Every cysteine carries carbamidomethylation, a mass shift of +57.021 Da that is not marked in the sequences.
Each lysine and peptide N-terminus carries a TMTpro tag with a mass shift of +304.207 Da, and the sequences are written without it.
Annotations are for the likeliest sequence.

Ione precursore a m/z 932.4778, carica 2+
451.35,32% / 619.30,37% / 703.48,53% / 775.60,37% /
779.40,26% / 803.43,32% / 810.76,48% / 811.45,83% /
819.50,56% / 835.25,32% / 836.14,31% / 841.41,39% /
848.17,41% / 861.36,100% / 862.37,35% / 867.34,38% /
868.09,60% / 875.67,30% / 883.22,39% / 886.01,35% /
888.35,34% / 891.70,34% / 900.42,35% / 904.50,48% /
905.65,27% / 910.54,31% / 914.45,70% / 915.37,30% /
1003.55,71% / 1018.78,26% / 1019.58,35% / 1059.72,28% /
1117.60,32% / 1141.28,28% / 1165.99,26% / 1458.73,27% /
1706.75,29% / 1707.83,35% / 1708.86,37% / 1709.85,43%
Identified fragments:
m/z 861.36: y7
m/z 1003.55: b6
m/z 619.30: y5
m/z 862.37: y7 iso1
m/z 888.35: b5
m/z 1458.73: y12
Suggested sequence: TAFYTDLEEALMR [0.90]
Modifications: only the fixed ones
Calculated monoisotopic mass: 1862.9409 Da
Explained intensity: 19%
Cleavages seen: 4 of 12
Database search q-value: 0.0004
Source protein: Tigger transposable element-derived protein 4 (TIGD4, Q8IY51)
Organism: Homo sapiens
Precursor neutral mass: 1862.941 Da
Stretches of unproven order: A2-T5, L7-E8, E9-R13

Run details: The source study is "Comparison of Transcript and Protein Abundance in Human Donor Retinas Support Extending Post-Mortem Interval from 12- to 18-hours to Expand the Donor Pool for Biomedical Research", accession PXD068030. Sample from Homo sapiens. The sample: material: retina (macular punch inferior to fovea); mixed in multiplex: post-mortem interval 12 h and 18 h, 7 donors; fraction: high pH fraction 26% acetonitrile. Digest: trypsin. Fragmentation by CID; spectra measured on Orbitrap Eclipse. Fragment tolerance: 0.5 m/z.